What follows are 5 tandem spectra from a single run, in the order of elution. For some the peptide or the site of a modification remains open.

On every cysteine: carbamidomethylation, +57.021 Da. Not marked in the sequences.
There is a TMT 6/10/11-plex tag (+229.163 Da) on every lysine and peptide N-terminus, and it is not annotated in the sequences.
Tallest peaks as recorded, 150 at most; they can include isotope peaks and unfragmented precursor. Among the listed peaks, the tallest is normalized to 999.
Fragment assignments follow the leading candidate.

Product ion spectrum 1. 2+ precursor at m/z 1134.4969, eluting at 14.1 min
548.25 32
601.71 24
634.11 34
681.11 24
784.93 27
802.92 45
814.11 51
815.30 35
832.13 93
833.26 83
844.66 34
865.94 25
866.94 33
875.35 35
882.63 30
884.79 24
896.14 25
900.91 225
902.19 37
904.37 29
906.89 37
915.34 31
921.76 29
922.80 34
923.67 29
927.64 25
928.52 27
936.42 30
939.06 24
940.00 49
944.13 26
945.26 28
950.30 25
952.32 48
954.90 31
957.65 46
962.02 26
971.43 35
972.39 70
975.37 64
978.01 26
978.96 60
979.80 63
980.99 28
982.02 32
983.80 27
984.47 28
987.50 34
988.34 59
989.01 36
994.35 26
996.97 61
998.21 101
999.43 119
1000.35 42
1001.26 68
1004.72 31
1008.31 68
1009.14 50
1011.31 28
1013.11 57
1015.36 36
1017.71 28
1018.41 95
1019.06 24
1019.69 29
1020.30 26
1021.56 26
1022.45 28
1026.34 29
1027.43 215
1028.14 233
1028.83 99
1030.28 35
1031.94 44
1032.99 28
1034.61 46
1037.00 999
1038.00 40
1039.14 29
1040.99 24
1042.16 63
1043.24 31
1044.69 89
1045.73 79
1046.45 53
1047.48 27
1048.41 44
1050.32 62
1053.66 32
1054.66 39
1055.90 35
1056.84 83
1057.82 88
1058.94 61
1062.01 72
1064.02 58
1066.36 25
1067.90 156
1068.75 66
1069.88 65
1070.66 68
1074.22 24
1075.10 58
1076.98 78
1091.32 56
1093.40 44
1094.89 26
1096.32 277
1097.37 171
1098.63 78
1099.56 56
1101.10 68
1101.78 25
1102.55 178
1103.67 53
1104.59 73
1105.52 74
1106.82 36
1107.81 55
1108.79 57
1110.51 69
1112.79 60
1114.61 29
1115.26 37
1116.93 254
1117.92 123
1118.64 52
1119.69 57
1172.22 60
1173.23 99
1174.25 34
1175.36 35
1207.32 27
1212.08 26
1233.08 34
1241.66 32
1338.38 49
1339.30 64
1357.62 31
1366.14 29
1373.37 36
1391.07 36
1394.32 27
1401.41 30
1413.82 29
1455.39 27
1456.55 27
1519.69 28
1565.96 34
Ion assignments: y7 832.13, y8 +S[+79.9663] 999.43, y9 +P 1096.32, b6 915.34, y9-H3PO4 998.21, b7-H2O 1026.34, b7-NH3 1027.43, b10-H3PO4 1338.38, y8 M+1 1000.35, y9 M+1 1097.37
Assignment: S[+79.9663]QSSDTEQPS[+79.9663]PTSGGGK - speculative / SQSS[+79.9663]DTEQPS[+79.9663]PTSGGGK - speculative / SQS[+79.9663]SDTEQPS[+79.9663]PTSGGGK - speculative / SQSSDT[+79.9663]EQPS[+79.9663]PTSGGGK - speculative

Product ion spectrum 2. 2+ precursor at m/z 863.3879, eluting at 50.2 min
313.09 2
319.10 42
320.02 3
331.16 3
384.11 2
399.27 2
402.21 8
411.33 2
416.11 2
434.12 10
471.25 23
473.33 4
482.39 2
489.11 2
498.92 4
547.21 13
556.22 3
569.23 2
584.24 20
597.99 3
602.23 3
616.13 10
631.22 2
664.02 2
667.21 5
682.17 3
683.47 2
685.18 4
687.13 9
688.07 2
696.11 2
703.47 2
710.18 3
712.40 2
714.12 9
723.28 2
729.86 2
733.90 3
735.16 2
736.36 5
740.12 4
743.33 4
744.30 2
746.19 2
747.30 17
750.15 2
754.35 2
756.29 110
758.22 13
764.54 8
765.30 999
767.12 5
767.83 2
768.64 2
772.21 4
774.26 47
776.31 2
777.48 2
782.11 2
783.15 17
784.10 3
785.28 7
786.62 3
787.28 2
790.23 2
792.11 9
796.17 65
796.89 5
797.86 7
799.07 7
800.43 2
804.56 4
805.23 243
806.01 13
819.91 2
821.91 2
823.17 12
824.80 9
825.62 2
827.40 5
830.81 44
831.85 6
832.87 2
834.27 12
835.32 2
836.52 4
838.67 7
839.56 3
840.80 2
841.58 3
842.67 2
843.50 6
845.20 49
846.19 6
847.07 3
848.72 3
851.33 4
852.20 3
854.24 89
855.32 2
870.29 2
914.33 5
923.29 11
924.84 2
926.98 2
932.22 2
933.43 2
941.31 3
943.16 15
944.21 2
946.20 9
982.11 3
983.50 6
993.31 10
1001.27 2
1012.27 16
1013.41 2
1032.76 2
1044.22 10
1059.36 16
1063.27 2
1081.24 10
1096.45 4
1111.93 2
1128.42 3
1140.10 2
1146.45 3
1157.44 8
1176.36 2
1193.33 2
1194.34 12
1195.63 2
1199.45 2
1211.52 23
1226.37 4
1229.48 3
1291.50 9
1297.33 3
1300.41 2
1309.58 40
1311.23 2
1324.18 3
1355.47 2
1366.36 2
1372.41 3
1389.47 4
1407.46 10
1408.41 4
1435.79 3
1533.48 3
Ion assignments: y3 +GSR 319.10, y9-H3PO4 845.20, b3-H3PO4 471.25, b5-H2O 765.30, b11-H3PO4 1309.58, p-H2O^2 854.24, y9-H3PO4 M+1 846.19
Assignment: TAS[+79.9663]LTS[+79.9663]AASIDGSR - speculative / TAS[+79.9663]LTSAAS[+79.9663]IDGSR - speculative / T[+79.9663]ASLTS[+79.9663]AASIDGSR - speculative / T[+79.9663]ASLTSAAS[+79.9663]IDGSR - speculative
Source protein: Protein NDRG2 (Ndrg2, Q9QYG0)

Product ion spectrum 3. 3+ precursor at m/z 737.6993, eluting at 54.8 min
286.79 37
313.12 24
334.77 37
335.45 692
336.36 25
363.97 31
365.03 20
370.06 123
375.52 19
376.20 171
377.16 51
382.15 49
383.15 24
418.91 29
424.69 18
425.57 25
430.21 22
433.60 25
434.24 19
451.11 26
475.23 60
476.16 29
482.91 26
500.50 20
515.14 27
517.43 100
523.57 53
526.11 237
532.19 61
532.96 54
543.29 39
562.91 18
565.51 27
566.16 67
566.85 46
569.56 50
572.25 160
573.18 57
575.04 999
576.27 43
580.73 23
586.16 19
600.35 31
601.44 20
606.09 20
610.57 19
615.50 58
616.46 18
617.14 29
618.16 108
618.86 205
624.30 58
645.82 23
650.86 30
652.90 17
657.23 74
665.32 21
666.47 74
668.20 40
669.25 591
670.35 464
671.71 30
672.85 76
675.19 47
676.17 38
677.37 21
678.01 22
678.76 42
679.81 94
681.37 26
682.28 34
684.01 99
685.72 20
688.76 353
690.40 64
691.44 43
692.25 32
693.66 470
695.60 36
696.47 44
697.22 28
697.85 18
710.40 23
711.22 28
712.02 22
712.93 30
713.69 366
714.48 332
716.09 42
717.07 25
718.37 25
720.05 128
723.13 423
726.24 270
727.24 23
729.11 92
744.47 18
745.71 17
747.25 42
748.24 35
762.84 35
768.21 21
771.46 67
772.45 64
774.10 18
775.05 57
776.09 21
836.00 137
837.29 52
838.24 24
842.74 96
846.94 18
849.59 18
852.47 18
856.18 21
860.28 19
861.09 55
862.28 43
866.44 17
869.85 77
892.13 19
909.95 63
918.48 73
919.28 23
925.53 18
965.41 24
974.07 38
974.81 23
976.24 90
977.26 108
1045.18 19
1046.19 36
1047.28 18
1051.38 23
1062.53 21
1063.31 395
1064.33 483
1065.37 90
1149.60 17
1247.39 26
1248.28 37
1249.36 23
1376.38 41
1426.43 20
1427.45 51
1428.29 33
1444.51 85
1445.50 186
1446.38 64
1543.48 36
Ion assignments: y1 +K 376.20, y2 +V 475.23, y3 +P 572.25, y4 +P 669.25, y4^2 335.45, y7 +SQS[+79.9663] 1051.38, y8^2 +P 575.04, y9^2 +S 618.16, b5 747.25, b7 +ND 976.24, b8 +S 1063.31, b10 +PS 1247.39, b11^2 +Q 688.76, y5-H3PO4^2 370.06, y6-H3PO4 866.44, y11-H3PO4^2 684.01, y14-H3PO4^2 842.74, b12-H3PO4 1444.51, b12-H3PO4^2 723.13, a3 515.14, b11-NH3^2 or b11-H2O^2 679.81, y1 M+1 377.16, y3 M+1 573.18
Assignment: AELGM[+15.9949]NDSPSQS[+79.9663]PPVK - firm
Mass error: +2.9 ppm; Intensity explained: 39%

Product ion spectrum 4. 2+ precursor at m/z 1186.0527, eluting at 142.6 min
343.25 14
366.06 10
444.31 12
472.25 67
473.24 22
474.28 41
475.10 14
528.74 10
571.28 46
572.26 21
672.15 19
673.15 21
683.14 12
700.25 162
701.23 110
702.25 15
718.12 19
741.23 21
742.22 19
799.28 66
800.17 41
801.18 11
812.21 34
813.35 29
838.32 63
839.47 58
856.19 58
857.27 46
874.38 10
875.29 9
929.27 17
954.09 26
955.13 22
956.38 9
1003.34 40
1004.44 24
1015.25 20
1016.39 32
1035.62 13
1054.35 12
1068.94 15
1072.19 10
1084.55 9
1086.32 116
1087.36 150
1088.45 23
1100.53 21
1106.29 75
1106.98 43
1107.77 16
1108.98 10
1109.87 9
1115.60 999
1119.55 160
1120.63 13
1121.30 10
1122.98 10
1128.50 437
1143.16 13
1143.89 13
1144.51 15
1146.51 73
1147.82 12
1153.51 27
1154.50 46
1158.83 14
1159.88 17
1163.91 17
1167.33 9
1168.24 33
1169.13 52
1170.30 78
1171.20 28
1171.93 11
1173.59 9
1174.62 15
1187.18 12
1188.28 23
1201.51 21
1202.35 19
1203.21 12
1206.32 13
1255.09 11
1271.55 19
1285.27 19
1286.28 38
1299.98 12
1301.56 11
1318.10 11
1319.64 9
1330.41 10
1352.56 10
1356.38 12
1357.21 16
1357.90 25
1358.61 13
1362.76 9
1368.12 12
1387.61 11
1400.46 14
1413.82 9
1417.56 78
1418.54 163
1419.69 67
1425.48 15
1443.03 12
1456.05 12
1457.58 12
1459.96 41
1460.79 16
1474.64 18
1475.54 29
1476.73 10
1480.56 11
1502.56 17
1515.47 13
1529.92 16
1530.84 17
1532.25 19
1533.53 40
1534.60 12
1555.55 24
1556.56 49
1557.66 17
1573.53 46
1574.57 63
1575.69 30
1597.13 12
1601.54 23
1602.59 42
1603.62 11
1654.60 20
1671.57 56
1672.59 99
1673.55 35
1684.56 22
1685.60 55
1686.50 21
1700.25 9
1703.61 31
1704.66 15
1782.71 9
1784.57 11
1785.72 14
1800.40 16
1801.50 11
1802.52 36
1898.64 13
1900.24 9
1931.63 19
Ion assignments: y3 +WLR 474.28, y5 +PE 700.25, y6 +V 799.28, y9 +ASE 1086.32, y10 +D 1201.51, y12 +SE 1417.56, b2 +LE 472.25, b3 +V 571.28, b8 1170.30, b13 1671.57, y14-H3PO4 1601.54, b5-H3PO4 741.23, b6-H3PO4 856.19, b13-H3PO4 1573.53, b2 M+1 473.24, y3 M+1 475.10, b3 M+1 572.26, y6 M+1 800.17, b8 M+1 1171.20, y10 M+1 1202.35
Assignment: LEVTS[+79.9663]DSEDASEVPEWLR - good / LEVT[+79.9663]SDSEDASEVPEWLR - speculative
Mass error: +3.3 ppm; Intensity explained: 18%; Source protein: Kinesin family member 13B (Kif13b, A0A286YCV9)

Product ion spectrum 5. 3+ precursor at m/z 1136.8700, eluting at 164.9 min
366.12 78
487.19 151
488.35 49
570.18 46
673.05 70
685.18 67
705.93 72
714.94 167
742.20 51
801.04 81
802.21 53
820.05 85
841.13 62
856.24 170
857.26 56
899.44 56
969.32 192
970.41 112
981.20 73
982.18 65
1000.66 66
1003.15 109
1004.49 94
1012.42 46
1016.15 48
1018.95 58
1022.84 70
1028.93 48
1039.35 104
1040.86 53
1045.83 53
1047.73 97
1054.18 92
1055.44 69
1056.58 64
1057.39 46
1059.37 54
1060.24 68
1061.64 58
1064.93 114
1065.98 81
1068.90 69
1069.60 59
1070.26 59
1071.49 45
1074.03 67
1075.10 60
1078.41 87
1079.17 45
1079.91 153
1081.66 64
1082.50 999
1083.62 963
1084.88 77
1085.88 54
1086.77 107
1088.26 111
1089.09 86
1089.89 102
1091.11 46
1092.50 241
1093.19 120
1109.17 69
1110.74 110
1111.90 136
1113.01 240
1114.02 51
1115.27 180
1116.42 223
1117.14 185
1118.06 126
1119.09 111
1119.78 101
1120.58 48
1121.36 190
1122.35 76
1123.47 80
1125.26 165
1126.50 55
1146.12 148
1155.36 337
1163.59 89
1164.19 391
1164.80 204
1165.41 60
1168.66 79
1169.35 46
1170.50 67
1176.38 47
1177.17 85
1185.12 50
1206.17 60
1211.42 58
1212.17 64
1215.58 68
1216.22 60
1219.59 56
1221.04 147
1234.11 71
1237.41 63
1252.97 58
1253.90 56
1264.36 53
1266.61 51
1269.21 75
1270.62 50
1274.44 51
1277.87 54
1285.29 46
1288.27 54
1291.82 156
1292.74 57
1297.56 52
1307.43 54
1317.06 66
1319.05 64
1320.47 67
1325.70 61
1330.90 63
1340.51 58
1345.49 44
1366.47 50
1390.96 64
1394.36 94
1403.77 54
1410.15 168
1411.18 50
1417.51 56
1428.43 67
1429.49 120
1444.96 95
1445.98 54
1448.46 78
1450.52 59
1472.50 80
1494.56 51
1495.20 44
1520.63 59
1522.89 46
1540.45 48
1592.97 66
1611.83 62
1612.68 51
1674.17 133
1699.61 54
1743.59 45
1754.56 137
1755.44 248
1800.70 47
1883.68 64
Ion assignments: y5 487.19, y8 +STT[+79.9663] 856.24, y10 +LF 1116.42, y12 +GT 1274.44, y14^2 +PG 714.94, y17^2 +STT[+79.9663] 899.44, y21^2 1115.27, y22^2 +P 1164.19, b8 969.32, b9 +L 1082.50, b14 1611.83, b18^2 1039.35, y6-H3PO4 570.18, b19-H3PO4^2 1018.95, b20-H3PO4^2 1047.73, y22-H2O^2 or y22-NH3^2 1155.36, y5 M+1 488.35, y8 M+1 857.26, b8 M+1 970.41
Assignment: VALGDGVQLPPGDYSTT[+79.9663]PGGTLFSTT[+79.9663]PGGTR - speculative / VALGDGVQLPPGDYS[+79.9663]TTPGGTLFSTT[+79.9663]PGGTR - speculative / VALGDGVQLPPGDYSTT[+79.9663]PGGTLFS[+79.9663]TTPGGTR - speculative / VALGDGVQLPPGDYST[+79.9663]TPGGTLFSTT[+79.9663]PGGTR - speculative

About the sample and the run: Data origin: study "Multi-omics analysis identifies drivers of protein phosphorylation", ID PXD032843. Taxon: Mus musculus. Recorded for this sample: strain: Collaborative Cross strains (mixed in multiplex); material: liver; treatment: fasted 6 hours; extract: Fe-NTA phosphopeptide enrichment; multiplexed samples: male and female mice of 58 Collaborative Cross strains plus pooled reference. The digesting enzyme was trypsin. Ion dissociation was performed by CID. Fragment masses are of low resolution, good to about 0.5 m/z.